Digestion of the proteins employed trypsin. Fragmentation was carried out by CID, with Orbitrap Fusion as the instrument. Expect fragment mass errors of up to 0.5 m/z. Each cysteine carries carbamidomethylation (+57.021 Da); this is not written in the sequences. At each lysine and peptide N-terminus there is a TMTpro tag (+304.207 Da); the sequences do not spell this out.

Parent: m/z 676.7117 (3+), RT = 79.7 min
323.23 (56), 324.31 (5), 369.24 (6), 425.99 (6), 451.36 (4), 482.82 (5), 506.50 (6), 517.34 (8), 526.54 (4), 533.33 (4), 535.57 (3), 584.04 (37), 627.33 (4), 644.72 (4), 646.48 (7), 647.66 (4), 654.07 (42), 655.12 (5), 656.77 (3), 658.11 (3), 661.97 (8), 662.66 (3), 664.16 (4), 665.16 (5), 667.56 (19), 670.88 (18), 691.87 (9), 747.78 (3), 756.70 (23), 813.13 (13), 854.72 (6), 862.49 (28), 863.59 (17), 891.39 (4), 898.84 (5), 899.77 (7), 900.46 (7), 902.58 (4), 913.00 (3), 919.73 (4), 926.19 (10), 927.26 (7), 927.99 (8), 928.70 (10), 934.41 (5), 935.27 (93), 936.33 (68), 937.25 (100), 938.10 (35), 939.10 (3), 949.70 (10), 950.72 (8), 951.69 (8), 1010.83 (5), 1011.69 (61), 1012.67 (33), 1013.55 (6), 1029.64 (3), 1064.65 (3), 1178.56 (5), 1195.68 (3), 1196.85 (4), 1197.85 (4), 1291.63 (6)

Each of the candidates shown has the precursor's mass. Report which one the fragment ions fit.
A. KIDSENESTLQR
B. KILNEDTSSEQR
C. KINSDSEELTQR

C. b and y ions matched: 11 for A, 10 for B and 17 for C.

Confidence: almost certain, 99%
Assigned peaks: y4 = 517.34; b5 2+ = 584.04; b6 2+ = 627.33; prec-H2O 3+ = 670.88; b7 2+ = 691.87; b8 2+ = 756.70; b9 2+ = 813.13; y7 = 862.49; b11 2+ = 927.99; y9 = 1064.65; y10 = 1178.56; y11 = 1291.63